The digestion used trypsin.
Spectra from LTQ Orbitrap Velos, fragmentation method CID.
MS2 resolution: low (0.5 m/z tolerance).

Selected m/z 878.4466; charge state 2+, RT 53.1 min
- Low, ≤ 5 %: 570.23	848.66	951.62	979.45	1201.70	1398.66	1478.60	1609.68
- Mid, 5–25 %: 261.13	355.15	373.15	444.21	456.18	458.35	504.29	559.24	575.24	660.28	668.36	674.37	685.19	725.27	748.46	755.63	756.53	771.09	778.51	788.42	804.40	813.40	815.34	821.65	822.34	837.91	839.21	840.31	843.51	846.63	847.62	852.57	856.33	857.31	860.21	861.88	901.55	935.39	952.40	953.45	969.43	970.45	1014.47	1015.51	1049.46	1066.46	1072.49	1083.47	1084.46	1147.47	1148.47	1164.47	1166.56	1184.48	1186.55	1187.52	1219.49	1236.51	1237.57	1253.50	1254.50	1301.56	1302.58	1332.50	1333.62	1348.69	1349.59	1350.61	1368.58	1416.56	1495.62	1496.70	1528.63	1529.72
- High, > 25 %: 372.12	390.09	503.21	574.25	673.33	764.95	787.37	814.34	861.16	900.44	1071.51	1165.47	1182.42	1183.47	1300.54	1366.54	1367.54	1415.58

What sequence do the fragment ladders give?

The uncharged mass of the precursor at m/z 878.4466 (2+) is 1754.879 Da.

y series | from C-terminus | start H2O + H+ (19.018):
y2 261.13: +242.11 = a gap that may be E + L/I, or K/Q + N (this step gives no order)
y3 390.09: +128.96 = E
y4 503.21: +113.12 = L/I
y5 574.25: +71.04 = A
y6 673.33: +99.08 = V
y7 787.37: +114.04 = N
y8 900.44: +113.07 = L/I
y9 1014.47: +114.03 = N
y10 1071.51: +57.04 = G
y11 1186.55: +115.04 = D
y12 1300.54: +113.99 = N
y13 1415.58: +115.04 = D
y14 1528.63: +113.05 = L/I
The gap from the last y ion to the whole peptide (MH+) is 227.26, which corresponds to a gap that may be A + R, or K/Q + V, or L/I + N (this step gives no order)

b-ion series, N-terminus onward, starting at 1.007 (a proton):
b ion 456.18: +455.17 = an unassigned stretch
b ion 570.23: +114.05 = N
b ion 685.19: +114.96 = D
b ion 856.33: +171.14 = a gap that may be G + N (this step gives no order)
b ion 969.43: +113.10 = L/I
b ion 1083.47: +114.04 = N
b ion 1182.42: +98.95 = V
b ion 1253.50: +71.08 = A
b ion 1366.54: +113.04 = L/I
b ion 1495.62: +129.08 = E
b ion 1609.68: +114.06 = N
Remainder from the last b ion to MH+ minus water: 128.20 = K/Q

The steps fix <gap 227.26>LDNDGNLNVALEN(K/Q), where a mass stands for residues that they leave open. L stands for leucine or isoleucine, which have the same mass.

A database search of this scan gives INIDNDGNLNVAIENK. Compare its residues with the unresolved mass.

227.26 = IN (calculated 227.127)
Peptide mass: 1754.880 Da (calculated).

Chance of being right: 0.99
Explained peaks: 261.13 = y2, 372.12 = y3-H2O, 390.09 = y3, 456.18 = b4, 503.21 = y4, 504.29 = y4+i, 570.23 = b5, 574.25 = y5, 575.24 = y5+i, 668.36 = b6-NH3, 673.33 = y6, 674.37 = y6+i, 685.19 = b6, 725.27 = b7-NH3, 764.95 = y14^2, 787.37 = y7, 788.42 = y7+i, 822.34 = y15^2, 839.21 = b8-NH3, 840.31 = b8-NH3+i, 856.33 = b8, 900.44 = y8, 901.55 = y8+i, 952.40 = b9-NH3, 953.45 = b9-NH3+i, 969.43 = b9, 970.45 = b9+i, 1014.47 = y9, 1015.51 = y9+i, 1066.46 = b10-NH3, 1071.51 = y10, 1072.49 = y10+i, 1083.47 = b10, 1164.47 = b11-H2O, 1165.47 = b11-NH3, 1166.56 = b11-NH3+i, 1182.42 = b11, 1183.47 = b11+i, 1186.55 = y11, 1187.52 = y11+i, 1236.51 = b12-NH3, 1237.57 = b12-NH3+i, 1253.50 = b12, 1254.50 = b12+i, 1300.54 = y12, 1301.56 = y12+i, 1348.69 = b13-H2O, 1349.59 = b13-NH3, 1350.61 = b13-NH3+i, 1366.54 = b13, 1367.54 = b13+i, 1398.66 = y13-NH3, 1415.58 = y13, 1416.56 = y13+i, 1478.60 = b14-NH3, 1495.62 = b14, 1496.70 = b14+i, 1528.63 = y14, 1529.72 = y14+i, 1609.68 = b15